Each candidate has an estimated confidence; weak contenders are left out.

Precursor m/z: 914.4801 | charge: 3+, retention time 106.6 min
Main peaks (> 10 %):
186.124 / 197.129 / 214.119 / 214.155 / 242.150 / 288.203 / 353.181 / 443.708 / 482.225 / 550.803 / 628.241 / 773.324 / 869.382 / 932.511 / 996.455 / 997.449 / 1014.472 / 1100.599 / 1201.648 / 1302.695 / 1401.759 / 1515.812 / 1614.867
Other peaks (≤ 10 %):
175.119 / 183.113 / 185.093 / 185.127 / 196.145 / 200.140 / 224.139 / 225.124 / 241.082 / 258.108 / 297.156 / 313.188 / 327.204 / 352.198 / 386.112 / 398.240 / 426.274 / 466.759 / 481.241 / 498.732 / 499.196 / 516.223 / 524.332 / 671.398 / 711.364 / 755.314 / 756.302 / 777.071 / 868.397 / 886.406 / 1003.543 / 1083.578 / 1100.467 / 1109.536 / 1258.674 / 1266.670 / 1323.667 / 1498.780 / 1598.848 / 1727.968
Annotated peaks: y(1)+ (175.119); int VN-CO (186.124); int VN (214.119); a(2)+ (214.155); b(2)-H2O+ (224.139); b(2)-NH3+ (225.124); b(2)+ (242.150); int QE (258.108); y(2)+ (288.203); int VNV (313.188); int IVN (327.204); b(3)-H2O+ (352.198); b(3)-NH3+ (353.181); int IVNV (426.274); y(7)++ (466.759); b(4)-H2O+ (481.241); b(4)-NH3+ (482.225); int C[Carbamidomethyl]NLQ (516.223); y(4)+ (524.332); y(9)++ (550.803); y(5)+ (671.398); b(6)-H2O+ (755.314); b(6)-NH3+ (756.302); b(6)+ (773.324); b(7)-H2O+ (868.397); b(7)-NH3+ (869.382); b(7)+ (886.406); y(7)+ (932.511); b(8)-H2O+ (996.455); b(8)-NH3+ (997.449); y(8)+ (1003.543); b(8)+ (1014.472); y(9)-NH3+ (1083.578); y(9)+ (1100.599); b(9)-H2O+ (1109.536); y(10)+ (1201.648); y(11)+ (1302.695); y(12)+ (1401.759); y(13)-NH3+ (1498.780); y(13)+ (1515.812); y(14)+ (1614.867); y(15)+ (1727.968)
Match: QIQEC[Carbamidomethyl]NLQIVNVTTPANFFHVLR (99%)
Monoisotopic mass: 2740.4119 Da
Matched intensity: 83%
Cleavages seen: 16 of 22
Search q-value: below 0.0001
Protein: 2-oxoglutarate dehydrogenase, mitochondrial (KK1_027441, A0A151S7H9)

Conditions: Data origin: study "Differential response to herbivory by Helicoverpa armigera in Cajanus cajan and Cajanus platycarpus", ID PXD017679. Sample: Cajanus cajan. Conditions of this sample: material: leaf. The proteins had been digested by trypsin. Mass spectrometer used: Q Exactive HF.